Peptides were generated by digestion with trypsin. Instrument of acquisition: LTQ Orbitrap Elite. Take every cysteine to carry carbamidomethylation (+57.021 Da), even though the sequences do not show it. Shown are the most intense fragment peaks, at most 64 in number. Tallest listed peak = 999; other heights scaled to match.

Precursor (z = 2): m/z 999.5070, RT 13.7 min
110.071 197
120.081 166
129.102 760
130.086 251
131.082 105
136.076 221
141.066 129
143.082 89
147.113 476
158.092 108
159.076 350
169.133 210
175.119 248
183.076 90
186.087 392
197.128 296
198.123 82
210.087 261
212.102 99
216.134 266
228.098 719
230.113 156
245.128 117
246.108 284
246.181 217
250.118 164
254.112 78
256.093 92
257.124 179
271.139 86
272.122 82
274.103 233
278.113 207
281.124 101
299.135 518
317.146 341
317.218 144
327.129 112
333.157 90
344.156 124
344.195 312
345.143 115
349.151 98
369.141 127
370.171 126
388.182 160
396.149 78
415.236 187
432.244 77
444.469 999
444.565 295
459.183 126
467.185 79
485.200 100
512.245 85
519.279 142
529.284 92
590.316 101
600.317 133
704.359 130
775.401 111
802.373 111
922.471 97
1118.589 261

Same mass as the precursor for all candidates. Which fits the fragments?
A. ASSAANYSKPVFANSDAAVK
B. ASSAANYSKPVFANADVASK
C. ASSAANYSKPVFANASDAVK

C, peptide ASSAANYSKPVFANASDAVK.

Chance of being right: 99%
Marked peaks:
y1-H2O: 129.102
b3-H2O: 228.098
b4-H2O: 299.135
y1: 147.113
internal AN: 186.087
b2: 159.076
b4: 317.146
internal PVF: 344.195
internal PV: 197.128
b3: 246.108
internal SK: 216.134
y11: 1118.589
y1-NH3: 130.086
internal ASD: 274.103
imm(Y): 136.076
y2: 246.181
internal PV-CO: 169.133
internal NY: 278.113
internal PVFA: 415.236
internal AAN: 257.124
imm(F): 120.081
internal NY-CO: 250.118
b5: 388.182
internal SAA: 230.113
y3: 317.218
y5: 519.279
internal PVFANA: 600.317
y7: 704.359
b2-H2O: 141.066
b5-H2O: 370.171
internal SAAN: 344.156
internal ASDA: 345.143
y8: 775.401
internal AN-CO: 158.092
a2: 131.082
y6: 590.316
b6-NH3: 485.200
internal SAA-H2O: 212.102
internal ANY: 349.151
y9: 922.471
internal ASD-H2O: 256.093
internal FAN: 333.157
internal AA: 143.082
internal SK-H2O: 198.123
y4: 432.244